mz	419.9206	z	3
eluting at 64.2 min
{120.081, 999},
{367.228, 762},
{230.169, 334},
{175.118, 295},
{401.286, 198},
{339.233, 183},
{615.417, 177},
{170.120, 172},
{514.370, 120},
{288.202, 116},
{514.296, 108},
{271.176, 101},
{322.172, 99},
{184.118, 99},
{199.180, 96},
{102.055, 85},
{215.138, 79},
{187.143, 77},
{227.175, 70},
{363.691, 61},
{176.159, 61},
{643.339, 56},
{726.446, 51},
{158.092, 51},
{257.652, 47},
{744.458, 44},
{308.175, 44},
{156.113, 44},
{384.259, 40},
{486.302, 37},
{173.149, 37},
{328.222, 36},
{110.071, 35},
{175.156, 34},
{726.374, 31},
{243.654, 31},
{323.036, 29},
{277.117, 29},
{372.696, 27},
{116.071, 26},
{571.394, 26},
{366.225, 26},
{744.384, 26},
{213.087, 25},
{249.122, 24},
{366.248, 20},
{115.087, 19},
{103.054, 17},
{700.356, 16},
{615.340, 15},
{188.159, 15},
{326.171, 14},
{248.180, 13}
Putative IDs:
  [+229.1629]-HFETLLLR | 0.99
PTMs: a TMT 6/10/11-plex tag on the N-terminus; Molecular formula: C56[13C]4H97N14[15N]O14; Calculated mass: 1256.7444 Da; Error: -3.5 ppm; Explained intensity: 87%; Cleavages seen: 7 of 7; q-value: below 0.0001; Neutral mass: 1256.740 Da
Matched peaks: 175.118 is y1, 288.202 is y2, 401.286 is y3, 514.370 is y4, 615.417 is y5, 744.458 is y6, 367.228 is b1, 184.118 is b1++, 514.296 is b2, 257.652 is b2++, 643.339 is b3, 322.172 is b3++, 744.384 is b4, 372.696 is b4++, 158.092 is y1-NH3, 271.176 is y2-NH3, 384.259 is y3-NH3, 726.446 is y6-H2O, 726.374 is b4-H2O, 363.691 is b4-H2O++, 339.233 is a1, 486.302 is a2, 615.340 is a3, 187.143 is int. TL-CO, 199.180 is int. LL-CO, 215.138 is int. TL, 227.175 is int. LL, 249.122 is int. FE-CO, 277.117 is int. FE, 328.222 is int. TLL, 102.055 is imm(E), 110.071 is imm(H), 120.081 is imm(F), 230.169 is whole tag

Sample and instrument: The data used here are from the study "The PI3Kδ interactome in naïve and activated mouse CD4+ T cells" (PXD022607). The specimen is from Mus musculus. Sample conditions: material: CD4+ T cell blasts; extract: streptavidin affinity purification; mixed: p110δ-AviTag vs control pull-down, unstimulated vs TCR-stimulated. Protein cleavage by trypsin. Setup: Q Exactive Plus, HCD.